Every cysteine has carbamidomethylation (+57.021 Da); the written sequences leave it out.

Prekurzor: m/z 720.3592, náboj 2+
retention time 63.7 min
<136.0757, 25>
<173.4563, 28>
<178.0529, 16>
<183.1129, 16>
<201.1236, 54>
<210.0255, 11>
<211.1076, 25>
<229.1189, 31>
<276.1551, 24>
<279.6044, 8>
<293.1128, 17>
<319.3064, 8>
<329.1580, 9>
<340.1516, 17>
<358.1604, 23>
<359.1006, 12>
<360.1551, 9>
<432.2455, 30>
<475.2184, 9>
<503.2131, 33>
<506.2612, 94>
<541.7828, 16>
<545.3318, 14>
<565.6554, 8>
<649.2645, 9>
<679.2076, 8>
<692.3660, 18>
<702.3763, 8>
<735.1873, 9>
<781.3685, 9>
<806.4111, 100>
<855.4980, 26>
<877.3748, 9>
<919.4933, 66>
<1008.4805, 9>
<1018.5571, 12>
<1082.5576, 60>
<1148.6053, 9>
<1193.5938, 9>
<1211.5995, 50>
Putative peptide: EVEYLNM[Oxidation]LGVEK (very strong)
Calculated monoisotopic mass: 1438.7014 Da
Precursor mass error: +1.7 ppm
Cleavages seen: 8 of 11
Assigned peaks: 276.1551 y2, 432.2455 y4, 545.3318 y5, 692.3660 y6, 806.4111 y7, 919.4933 y8, 1082.5576 y9, 541.7828 y9^2+, 1211.5995 y10, 229.1189 b2, 358.1604 b3, 1008.4805 b8, 855.4980 y8-CH4SO, 1018.5571 y9-CH4SO, 1193.5938 y10-H2O, 211.1076 b2-H2O, 340.1516 b3-H2O, 503.2131 b4-H2O, 877.3748 b7-H2O, 201.1236 a2, 293.1128 int EY, 136.0757 imm(Y)

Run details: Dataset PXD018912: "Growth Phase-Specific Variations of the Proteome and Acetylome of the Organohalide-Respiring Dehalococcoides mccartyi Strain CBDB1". This sample is of Dehalococcoides mccartyi CBDB1 origin. Recorded for this sample: strain: CBDB1; material: cells; medium: carbonate-buffered synthetic medium with acetate, hydrogen and 1,2,3-trichlorobenzene. Digested with trypsin.